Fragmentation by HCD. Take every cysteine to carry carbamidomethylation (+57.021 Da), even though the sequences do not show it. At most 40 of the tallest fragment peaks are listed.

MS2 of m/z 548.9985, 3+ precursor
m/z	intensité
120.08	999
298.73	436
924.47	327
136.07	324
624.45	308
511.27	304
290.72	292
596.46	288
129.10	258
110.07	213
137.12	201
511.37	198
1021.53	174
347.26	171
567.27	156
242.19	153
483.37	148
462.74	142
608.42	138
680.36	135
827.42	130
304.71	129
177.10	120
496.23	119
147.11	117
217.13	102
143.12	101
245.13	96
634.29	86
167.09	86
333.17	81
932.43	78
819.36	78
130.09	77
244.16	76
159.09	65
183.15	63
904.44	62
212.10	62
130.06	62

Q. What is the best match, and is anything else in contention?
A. RKIIIPPFLAYGEK 0.99

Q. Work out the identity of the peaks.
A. {"y1+ +K": 147.11, "y3+ +GE": 333.17, "y3++": 167.09, "y4+ +Y": 496.23, "y5+ +A": 567.27, "y6+ +L": 680.36, "y7+ +F": 827.42, "y8+ +P": 924.47, "y8++": 462.74, "y9+ +P": 1021.53, "y9++": 511.27, "b4+": 511.37, "b5+ +I": 624.45, "y1-H2O+": 129.10, "y1-NH3+": 130.09, "a4+": 483.37, "a5+": 596.46, "internal-PF-CO": 217.13, "internal-PF": 245.13, "imm. F": 120.08, "imm. Y": 136.07}

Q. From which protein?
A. Peptidyl-prolyl cis-trans isomerase FKBP10 (FKBP10, Q96AY3), residues 227 to 240.